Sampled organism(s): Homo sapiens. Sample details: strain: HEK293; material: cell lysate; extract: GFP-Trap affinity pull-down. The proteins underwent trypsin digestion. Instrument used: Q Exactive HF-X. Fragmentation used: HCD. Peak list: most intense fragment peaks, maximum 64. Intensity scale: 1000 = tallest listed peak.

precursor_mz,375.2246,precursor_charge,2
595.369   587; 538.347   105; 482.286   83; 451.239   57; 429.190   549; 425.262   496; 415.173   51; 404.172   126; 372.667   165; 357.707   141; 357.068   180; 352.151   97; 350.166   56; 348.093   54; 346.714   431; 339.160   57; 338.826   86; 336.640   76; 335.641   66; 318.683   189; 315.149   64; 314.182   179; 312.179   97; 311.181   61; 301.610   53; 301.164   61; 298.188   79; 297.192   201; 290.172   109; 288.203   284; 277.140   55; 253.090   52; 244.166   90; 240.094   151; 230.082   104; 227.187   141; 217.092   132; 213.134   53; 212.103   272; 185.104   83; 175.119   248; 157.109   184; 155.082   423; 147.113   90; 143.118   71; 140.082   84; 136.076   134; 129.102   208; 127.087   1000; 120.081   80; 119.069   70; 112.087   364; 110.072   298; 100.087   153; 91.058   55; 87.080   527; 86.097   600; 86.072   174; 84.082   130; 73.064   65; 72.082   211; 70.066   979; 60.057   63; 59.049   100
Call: PGGLLHR (confidence 0.70) or PGLGHRL (confidence 0.15) or GPGLLHR (confidence 0.10)
Measured neutral mass: 748.435 Da
What each peak is for the first candidate: 70.066 [immonium P], 86.097 [immonium L/I], 110.072 [immonium H], 112.087 [immonium R-NH3], 127.087 [a2], 155.082 [b2], 157.109 [y1-H2O], 175.119 [y1], 212.103 [b3], 298.188 [y5^2+], 312.179 [y2], 425.262 [y3], 538.347 [y4], 595.369 [y5]